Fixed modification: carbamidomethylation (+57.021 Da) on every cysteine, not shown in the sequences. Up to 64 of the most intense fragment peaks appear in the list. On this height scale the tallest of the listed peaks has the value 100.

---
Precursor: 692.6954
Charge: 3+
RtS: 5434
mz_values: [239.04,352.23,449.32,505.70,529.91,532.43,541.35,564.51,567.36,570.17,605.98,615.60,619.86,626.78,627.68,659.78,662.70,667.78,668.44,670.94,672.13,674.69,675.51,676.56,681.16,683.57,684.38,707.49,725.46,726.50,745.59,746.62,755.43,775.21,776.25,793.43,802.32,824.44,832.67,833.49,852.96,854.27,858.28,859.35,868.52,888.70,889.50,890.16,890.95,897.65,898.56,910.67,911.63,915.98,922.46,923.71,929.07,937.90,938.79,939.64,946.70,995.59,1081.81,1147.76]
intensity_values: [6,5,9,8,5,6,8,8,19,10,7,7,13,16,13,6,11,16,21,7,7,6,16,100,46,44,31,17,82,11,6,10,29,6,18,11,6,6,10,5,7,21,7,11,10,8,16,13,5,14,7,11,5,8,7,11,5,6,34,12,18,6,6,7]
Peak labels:
676.56	b13++
725.46	y7
938.79	y9
755.43	b15++
668.44	y6
567.36	y5
946.70	b19++
707.49	y7-H2O
626.78	b12++
939.64	y9 isotope
910.67	y18-H2O++
726.50	y7 isotope
746.62	b15-H2O++
570.17	b11++
868.52	b17++
449.32	b4
541.35	b10++
824.44	y8
532.43	b10-H2O++
995.59	y10
239.04	b2
352.23	b3
Suggested sequence: THIPDSFVIAGNVGTPEGVR[Label:13C(6)15N(4)], probability 0.99
Modifications: a heavy SILAC label on R20; Elemental formula: C85[13C]6H144N22[15N]4O29; Calculated monoisotopic mass: 2075.0675 Da; Bond coverage: 11 of 19; Stretches of unproven order: T1-H2, D5-A10, P16-E17, G18-V19

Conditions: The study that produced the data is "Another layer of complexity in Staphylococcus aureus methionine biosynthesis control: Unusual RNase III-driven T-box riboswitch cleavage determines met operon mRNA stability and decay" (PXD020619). Organism(s): Staphylococcus aureus subsp. aureus str. Newman. Enzyme: trypsin. Fragmentation method: CID. Fragments were measured at unit resolution, so match them within 0.5 m/z.